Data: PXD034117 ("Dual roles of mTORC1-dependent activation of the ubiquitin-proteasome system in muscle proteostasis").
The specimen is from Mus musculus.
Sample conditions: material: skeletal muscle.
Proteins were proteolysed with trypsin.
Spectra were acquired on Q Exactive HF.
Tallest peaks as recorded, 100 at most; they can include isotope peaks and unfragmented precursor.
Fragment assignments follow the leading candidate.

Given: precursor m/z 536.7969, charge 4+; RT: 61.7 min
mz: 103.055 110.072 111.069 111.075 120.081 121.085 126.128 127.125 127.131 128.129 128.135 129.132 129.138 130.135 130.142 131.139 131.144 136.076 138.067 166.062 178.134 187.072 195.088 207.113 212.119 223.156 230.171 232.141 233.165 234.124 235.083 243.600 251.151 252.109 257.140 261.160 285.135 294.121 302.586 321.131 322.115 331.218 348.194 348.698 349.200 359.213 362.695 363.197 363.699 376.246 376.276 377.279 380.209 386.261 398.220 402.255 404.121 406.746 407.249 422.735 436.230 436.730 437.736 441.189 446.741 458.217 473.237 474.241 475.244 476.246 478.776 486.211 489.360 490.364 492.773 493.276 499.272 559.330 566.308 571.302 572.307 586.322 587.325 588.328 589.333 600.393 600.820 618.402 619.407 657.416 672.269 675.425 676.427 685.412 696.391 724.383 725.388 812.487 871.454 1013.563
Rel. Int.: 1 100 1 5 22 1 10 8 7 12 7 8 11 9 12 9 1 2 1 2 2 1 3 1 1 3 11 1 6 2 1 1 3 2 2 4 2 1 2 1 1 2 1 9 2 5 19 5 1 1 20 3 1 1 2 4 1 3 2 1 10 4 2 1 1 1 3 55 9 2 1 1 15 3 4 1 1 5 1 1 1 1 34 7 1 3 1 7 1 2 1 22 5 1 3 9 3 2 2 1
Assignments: 376.276 -> y1 +K[TMT6plex], 489.360 -> y2 +I, 618.402 -> y3 +E, 675.425 -> y4 +G, 812.487 -> y5 +H, 406.746 -> y5^2, 1013.563 -> y7 +SN, 359.213 -> b1 +[TMT6plex]-E, 474.241 -> b2 +D, 587.325 -> b3 +L, 724.383 -> b4 +H, 362.695 -> b4^2, 871.454 -> b5 +F, 436.230 -> b5^2, 492.773 -> b6^2 +L, 566.308 -> b7^2 +F, 600.393 -> y3-H2O, 657.416 -> y4-H2O, 572.307 -> y8-NH3^2, 600.820 -> b8-H2O^2, 331.218 -> a1, 559.330 -> a3, 696.391 -> a4, 187.072 -> internal-GE, 195.088 -> internal-HG, 223.156 -> internal-LH-CO, 233.165 -> internal-FL-CO, 251.151 -> internal-LH, 252.109 -> internal-NH, 257.140 -> internal-HF-CO, 261.160 -> internal-FL, 285.135 -> internal-HF, 348.194 -> internal-LFS, 398.220 -> internal-LHF, 486.211 -> internal-FSNH, 110.072 -> Imm-H, 120.081 -> Imm-F, 230.171 -> intact tag, 126.128 -> reporter, 127.125 -> reporter, 127.131 -> reporter, 128.129 -> reporter, 128.135 -> reporter, 129.132 -> reporter, 129.138 -> reporter, 130.135 -> reporter, 130.142 -> reporter, 131.139 -> reporter, 131.144 -> reporter, 111.075 -> Imm-H iso1, 121.085 -> Imm-F iso1, 363.197 -> b4^2 iso1, 363.699 -> b4^2 iso2, 377.279 -> y1 iso1, 407.249 -> y5^2 iso1, 436.730 -> b5^2 iso1, 475.244 -> b2 iso1, 476.246 -> b2 iso2, 490.364 -> y2 iso1, 493.276 -> b6^2 iso1, 588.328 -> b3 iso1, 589.333 -> b3 iso2, 619.407 -> y3 iso1, 676.427 -> y4 iso1, 725.388 -> b4 iso1
Peptide call: [TMT6plex]-EDLHFLFSNHGEIK[TMT6plex], very strong, 99%
Mods: a TMT 6/10/11-plex tag on the N-terminus and a TMT 6/10/11-plex tag on K14 | Bond coverage: 12 of 13 | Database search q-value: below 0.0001 | From protein: Lupus La protein homolog (Ssb, P32067) | Protein positions: 246-259 | Taxon: Mus musculus | Order not fixed by the main ion series: S8-N9